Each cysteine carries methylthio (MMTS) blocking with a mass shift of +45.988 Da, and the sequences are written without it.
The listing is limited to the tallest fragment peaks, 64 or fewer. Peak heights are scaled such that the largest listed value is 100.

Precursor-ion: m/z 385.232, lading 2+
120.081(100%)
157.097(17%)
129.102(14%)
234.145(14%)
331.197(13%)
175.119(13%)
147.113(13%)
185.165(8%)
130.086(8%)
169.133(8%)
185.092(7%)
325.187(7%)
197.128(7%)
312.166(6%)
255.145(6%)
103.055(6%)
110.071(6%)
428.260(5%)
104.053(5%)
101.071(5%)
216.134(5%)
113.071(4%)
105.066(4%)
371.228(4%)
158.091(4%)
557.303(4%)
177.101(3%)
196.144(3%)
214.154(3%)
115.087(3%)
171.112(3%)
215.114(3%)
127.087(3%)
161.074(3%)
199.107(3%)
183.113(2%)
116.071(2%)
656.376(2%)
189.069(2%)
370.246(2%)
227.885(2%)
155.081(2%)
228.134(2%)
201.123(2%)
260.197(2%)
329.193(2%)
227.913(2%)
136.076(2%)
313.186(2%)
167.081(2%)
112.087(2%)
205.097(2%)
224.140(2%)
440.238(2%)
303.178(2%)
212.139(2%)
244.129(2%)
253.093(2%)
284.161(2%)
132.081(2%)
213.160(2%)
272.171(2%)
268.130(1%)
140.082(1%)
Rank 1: IVEVGPR (prob. 0.90)
PTMs: none; Calculated monoisotopic mass: 768.4494 Da; Backbone bonds with an ion: 6 of 6; Residues the ladder does not order: none
Fragment annotation: 112.087 Imm-R-17; 158.091 y(1)-17; 175.119 y(1); 185.165 a(2); 213.160 b(2); 255.145 y(2)-17; 272.171 y(2); 312.166 y(3)-17; 329.193 y(3); 428.260 y(4); 557.303 y(5); 656.376 y(6)

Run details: The origin of the sample is Homo sapiens. Experimental condition: strain: HEK293T; material: whole-cell lysate; extract: none (whole-cell digest); pool: Control-PEROXO and HA-PEROXO cells combined, high pH fractionated. The proteins had been digested by trypsin. Source instrument: Q Exactive HF-X.